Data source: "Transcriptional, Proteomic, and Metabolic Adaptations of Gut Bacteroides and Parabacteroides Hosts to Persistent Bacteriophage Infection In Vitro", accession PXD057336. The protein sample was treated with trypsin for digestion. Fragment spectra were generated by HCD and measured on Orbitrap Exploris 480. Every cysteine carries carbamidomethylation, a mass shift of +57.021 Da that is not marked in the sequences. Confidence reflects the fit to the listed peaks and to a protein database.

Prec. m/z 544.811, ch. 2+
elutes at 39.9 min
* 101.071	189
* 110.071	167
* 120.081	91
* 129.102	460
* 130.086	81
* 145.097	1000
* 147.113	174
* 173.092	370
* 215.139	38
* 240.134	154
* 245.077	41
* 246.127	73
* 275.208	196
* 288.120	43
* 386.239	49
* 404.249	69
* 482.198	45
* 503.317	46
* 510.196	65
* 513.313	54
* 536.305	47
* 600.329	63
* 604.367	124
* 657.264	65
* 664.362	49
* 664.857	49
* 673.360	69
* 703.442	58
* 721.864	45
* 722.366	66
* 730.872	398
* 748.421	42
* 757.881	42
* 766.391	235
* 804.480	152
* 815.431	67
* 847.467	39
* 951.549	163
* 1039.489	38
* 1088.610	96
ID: HFTVTVEKK - 0.99
Mods: none | Chemical formula: C50H81N13O14 | Intensity explained: 36% | Cleavages seen: 8 of 8 | From protein: Ribosome maturation factor RimP (rimP, A0A139KTT6) | Species: Bacteroides intestinalis
Peak assignments:
immonium H 110.071
immonium F 120.081
y1-H2O 129.102
y1-NH3 130.086
y1 147.113
y2 275.208
y3-H2O 386.239
y3 404.249
y4 503.317
y5 604.367
y6 703.442
y7 804.480
y8 951.549
precursor 1088.610